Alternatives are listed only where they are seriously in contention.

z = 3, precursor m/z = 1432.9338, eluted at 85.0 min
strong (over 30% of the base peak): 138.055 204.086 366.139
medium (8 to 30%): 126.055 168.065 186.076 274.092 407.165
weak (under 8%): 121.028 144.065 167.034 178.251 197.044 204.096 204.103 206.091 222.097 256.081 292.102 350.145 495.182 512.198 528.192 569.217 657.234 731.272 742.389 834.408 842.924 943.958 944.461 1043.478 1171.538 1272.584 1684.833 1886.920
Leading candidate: no reliable match
Measured neutral mass: 4295.780 Da

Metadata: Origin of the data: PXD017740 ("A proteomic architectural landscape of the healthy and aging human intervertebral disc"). The sample is from Homo sapiens. Sample conditions: material: intervertebral disc; extract: 4M guanidine hydrochloride extract, tryptic peptides; fraction: high pH reversed-phase fraction 2. Digestion was done with trypsin. Instrument: Orbitrap Fusion Lumos; fragmentation: HCD.